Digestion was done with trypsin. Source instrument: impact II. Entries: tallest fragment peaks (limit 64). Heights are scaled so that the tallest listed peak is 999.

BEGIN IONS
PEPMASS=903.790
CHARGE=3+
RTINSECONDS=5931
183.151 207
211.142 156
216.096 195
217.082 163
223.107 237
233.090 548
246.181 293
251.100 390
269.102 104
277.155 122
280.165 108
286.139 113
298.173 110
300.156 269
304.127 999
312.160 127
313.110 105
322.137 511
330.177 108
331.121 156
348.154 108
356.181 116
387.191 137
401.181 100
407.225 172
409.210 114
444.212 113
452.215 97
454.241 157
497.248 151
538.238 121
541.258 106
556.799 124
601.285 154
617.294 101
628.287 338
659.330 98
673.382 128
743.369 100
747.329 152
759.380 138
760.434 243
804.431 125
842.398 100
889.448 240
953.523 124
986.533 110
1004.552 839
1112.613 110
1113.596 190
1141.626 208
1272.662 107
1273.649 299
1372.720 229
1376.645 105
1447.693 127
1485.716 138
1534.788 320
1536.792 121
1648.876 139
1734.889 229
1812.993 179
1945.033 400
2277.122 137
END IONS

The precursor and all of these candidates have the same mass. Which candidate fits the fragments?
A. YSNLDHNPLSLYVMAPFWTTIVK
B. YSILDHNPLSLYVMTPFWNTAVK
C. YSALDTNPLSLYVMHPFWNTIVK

C, sequence YSALDTNPLSLYVMHPFWNTIVK. Matched b and y fragment ions: 3 for A, 3 for B and 11 for C.

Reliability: very high, 99%
Matched peaks:
211.142 → int. PL
216.096 → int. TN
217.082 → int. DT
223.107 → a2
233.090 → b2-H2O
246.181 → y2
251.100 → b2
277.155 → int. LY
280.165 → int. PLS-H2O
298.173 → int. PLS
300.156 → int. ALD
304.127 → b3-H2O
322.137 → b3
331.121 → int. DTN
747.329 → b7-H2O
759.380 → y12-NH3^2
760.434 → y6
986.533 → y8-H2O
1004.552 → y8
1141.626 → y9
1272.662 → y10
1273.649 → y22^2
1534.788 → y12
1734.889 → y14
1945.033 → y16